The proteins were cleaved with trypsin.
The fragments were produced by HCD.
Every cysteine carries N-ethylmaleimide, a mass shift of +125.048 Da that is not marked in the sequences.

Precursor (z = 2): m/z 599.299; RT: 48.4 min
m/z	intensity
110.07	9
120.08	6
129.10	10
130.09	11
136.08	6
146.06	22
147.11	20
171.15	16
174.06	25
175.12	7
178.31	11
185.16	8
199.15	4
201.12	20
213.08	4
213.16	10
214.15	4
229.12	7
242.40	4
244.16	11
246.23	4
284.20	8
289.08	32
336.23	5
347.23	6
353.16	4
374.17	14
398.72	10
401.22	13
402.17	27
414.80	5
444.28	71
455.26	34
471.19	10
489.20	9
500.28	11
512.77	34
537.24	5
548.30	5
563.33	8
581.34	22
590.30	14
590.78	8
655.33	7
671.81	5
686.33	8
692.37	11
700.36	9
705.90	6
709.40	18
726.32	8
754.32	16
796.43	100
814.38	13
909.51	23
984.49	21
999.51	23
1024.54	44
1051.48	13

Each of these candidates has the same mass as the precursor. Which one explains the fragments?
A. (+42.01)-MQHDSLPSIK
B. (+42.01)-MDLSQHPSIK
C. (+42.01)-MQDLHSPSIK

Candidate B. The counts of b and y ions that match are 8 for A, 17 for B and 8 for C.

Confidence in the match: 99%
Annotation: 110.07 -> imm(H), 129.10 -> y1-18, 130.09 -> y1-17, 146.06 -> a1, 147.11 -> y1, 174.06 -> b1, 201.12 -> int. LS, 229.12 -> int. DL, 289.08 -> b2, 347.23 -> y3, 353.16 -> int. SQH, 374.17 -> a3, 398.72 -> y7^2, 402.17 -> b3, 444.28 -> y4, 455.26 -> y8^2, 471.19 -> b4-18, 489.20 -> b4, 512.77 -> y9^2, 563.33 -> y5-18, 581.34 -> y5, 590.30 -> prec-18^2, 590.78 -> prec-17^2, 692.37 -> y6-17, 709.40 -> y6, 726.32 -> a6, 754.32 -> b6, 796.43 -> y7, 909.51 -> y8, 1024.54 -> y9, 1051.48 -> b9